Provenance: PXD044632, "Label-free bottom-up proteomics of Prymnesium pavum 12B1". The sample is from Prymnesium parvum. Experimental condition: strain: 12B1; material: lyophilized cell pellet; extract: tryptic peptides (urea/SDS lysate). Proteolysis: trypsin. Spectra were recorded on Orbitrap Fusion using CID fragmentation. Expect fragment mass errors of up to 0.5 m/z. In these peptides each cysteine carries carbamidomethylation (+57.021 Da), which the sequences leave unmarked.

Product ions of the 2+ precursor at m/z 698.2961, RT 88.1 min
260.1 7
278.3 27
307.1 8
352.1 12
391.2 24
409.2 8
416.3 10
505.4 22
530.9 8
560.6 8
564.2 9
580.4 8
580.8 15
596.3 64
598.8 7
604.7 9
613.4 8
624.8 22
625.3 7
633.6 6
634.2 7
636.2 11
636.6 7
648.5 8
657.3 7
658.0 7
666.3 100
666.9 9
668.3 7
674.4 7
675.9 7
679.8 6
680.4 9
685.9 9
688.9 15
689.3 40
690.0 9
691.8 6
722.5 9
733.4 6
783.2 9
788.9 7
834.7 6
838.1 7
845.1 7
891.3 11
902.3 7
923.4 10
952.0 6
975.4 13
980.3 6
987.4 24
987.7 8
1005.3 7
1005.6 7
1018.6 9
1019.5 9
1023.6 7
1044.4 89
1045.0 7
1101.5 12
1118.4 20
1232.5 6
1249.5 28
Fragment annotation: y2 = 278.3, y3 = 391.2, y4 = 505.4, y5 = 636.2, y6 = 783.2, y9 = 1044.4, y10++ = 596.3, y11++ = 624.8, b3 = 352.1, b4 = 409.2, b6 = 613.4, b8 = 891.3, b9 = 1005.3, b10 = 1118.4, b11 = 1249.5, y2-H2O = 260.1, b10-NH3 = 1101.5, b11-NH3 = 1232.5, y8 or b9-H2O = 987.4, p-H2O++ = 689.3
Putative IDs:
  FGFGGM(ox)M(ox)MNIMK	85%
  FGFGGM(ox)MM(ox)NIMK	15%
Theoretical neutral mass: 1394.5855 Da | Precursor error: -5.6 ppm | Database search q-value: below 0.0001 | Protein: Mitochondrial carrier protein (AB1Y20_003624, A0AB34J5C6) | Position in protein: 87-98 | Protein's organism: Prymnesium parvum | Neutral mass: 1394.578 Da | Order not fixed by the main ion series: G5-M6